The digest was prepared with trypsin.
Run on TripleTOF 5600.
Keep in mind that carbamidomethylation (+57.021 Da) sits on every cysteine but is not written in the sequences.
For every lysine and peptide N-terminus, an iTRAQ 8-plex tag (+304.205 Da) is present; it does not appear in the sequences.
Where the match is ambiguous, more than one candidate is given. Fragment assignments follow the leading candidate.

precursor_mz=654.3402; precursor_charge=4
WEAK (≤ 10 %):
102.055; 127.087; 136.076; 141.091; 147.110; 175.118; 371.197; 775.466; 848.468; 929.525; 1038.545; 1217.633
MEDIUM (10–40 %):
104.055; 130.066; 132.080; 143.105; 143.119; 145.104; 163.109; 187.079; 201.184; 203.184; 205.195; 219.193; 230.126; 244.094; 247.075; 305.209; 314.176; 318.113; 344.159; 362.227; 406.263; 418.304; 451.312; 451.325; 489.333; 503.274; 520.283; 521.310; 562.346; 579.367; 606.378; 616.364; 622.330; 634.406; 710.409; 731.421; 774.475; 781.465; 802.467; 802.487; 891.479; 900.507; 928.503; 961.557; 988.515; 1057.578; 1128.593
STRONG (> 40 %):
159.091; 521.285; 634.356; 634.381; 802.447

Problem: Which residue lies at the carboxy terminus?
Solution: Lysine, K.

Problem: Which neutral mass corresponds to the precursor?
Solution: 2613.332 Da. Working: subtract the proton mass 1.00728 from the m/z, then multiply by 4.

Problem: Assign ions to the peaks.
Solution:
- immonium E, 102.055
- immonium M, 104.055
- immonium W, 159.091
- int(MD), 247.075
- cleaved tag, 305.209
- b1, 406.263
- y1, 451.312
- b2-H2O, 503.274
- b2, 521.285
- y2-NH3, 562.346
- y2, 579.367
- a3, 606.378
- b3-H2O, 616.364
- b3, 634.381
- y3, 710.409
- b4, 731.421
- y4, 781.465
- b5, 802.467
- y17-H2O^2+, 1038.545
- b7-H2O, 1057.578
- b8-H2O, 1128.593
- b9, 1217.633

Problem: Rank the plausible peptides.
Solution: TDLPAWSAAMDAGLEAMQK 99%

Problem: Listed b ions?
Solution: b1, b2, b3, b4, b5 and b9.

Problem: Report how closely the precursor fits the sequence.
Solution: From the calculated m/z, 654.3421, an error of -2.9 ppm follows.

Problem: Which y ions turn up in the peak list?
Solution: y1, y2, y3 and y4.